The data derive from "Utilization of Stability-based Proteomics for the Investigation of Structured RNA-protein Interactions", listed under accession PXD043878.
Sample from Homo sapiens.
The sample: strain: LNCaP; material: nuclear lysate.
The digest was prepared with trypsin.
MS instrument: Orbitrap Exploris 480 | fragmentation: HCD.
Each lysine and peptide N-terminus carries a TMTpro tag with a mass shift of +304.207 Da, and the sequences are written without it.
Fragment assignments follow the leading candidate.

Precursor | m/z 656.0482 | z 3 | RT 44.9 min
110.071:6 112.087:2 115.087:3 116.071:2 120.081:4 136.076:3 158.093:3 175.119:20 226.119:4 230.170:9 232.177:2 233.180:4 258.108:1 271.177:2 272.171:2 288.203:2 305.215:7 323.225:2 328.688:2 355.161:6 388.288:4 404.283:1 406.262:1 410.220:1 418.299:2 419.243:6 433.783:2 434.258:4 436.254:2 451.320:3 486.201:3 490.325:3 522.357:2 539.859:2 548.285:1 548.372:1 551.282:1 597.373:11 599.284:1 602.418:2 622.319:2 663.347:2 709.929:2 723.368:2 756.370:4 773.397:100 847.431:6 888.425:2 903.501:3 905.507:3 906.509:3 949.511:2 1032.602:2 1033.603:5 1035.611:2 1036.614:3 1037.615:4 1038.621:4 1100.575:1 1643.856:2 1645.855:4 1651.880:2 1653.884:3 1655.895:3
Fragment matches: 175.12 is y_1, 288.20 is y_2, 419.24 is y_3, 548.29 is y_4, 773.40 is y_6, 888.43 is y_7, 1100.58 is y_9, 434.26 is b_1, 433.78 is b_2 2+, 490.33 is b_3 2+, 539.86 is b_4 2+, 597.37 is b_5 2+, 709.93 is b_7 2+, 158.09 is y_1-NH3, 271.18 is y_2-NH3, 756.37 is y_6-NH3, 406.26 is a_1, 226.12 is PQ internal, 258.11 is QE internal, 355.16 is PQE internal, 486.20 is PQEM internal, 599.28 is PQEML internal, 112.09 is imm R-NH3, 305.22 is cleaved tag
Best match: EKLVDPQEMLR
Probability correct: 0.99
Other possibilities: none close
Chemical formula: C74[13C]14H150N18[15N]4O25S | Precursor mass error: +0.7 ppm | Explained intensity: 63% | Bond coverage: 9 of 10 | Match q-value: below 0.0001 | From protein: NADPH:adrenodoxin oxidoreductase, mitochondrial (FDXR, P22570)